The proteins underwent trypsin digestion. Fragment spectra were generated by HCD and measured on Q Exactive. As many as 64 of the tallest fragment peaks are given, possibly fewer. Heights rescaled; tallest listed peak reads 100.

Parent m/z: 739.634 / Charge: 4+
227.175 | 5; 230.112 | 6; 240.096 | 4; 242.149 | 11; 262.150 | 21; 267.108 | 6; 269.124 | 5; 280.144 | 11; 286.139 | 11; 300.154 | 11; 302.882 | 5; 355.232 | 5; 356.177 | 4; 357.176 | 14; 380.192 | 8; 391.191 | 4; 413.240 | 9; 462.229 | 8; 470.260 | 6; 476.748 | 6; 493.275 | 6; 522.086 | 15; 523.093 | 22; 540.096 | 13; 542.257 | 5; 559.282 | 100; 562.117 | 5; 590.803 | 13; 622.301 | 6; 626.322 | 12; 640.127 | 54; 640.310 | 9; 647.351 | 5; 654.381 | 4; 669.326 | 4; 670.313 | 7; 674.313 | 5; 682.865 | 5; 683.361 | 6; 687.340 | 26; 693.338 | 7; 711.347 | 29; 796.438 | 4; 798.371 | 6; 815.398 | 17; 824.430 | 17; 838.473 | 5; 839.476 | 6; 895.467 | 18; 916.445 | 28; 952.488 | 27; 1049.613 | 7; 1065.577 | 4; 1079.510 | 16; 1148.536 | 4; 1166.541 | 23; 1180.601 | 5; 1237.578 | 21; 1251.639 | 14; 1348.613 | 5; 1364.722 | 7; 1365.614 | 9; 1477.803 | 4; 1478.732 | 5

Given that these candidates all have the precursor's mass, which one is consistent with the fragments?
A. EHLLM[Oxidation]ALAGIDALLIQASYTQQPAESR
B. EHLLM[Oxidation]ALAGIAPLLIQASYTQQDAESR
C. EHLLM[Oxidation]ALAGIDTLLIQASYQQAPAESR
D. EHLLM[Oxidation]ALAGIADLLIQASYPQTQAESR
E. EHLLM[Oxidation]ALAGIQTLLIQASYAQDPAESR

A fits best. Match counts for b and y ions: 29 for A, 14 for B, 18 for C, 25 for D and 17 for E.

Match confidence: good, 95%
Fragment ions: 227.175 int LL, 230.112 int TQ, 242.149 int IQ, 262.150 y2, 267.108 b2, 280.144 y5^2+, 286.139 int GID, 300.154 int IDA, 355.232 int LIQ, 356.177 b6^2+, 357.176 int AGID, 380.192 b3, 391.191 y3, 413.240 int IDAL, 462.229 y4, 476.748 b9^2+, 493.275 b4, 542.257 y5-17, 559.282 y5, 590.803 b11^2+, 622.301 b5-18, 626.322 b12^2+, 640.310 b5, 647.351 b6-64, 669.326 y6-18, 670.313 y6-17, 674.313 y12-18^2+, 682.865 b13^2+, 683.361 b13^2+ M+1, 687.340 y6, 693.338 b6-18, 711.347 b6, 796.438 a7, 798.371 y7-17, 815.398 y7, 824.430 b7, 895.467 b8, 916.445 y8, 952.488 b9, 1065.577 b10, 1079.510 y9, 1148.536 y10-18, 1166.541 y10, 1180.601 b11, 1237.578 y11, 1251.639 b12, 1348.613 y12-17, 1364.722 b13, 1477.803 b14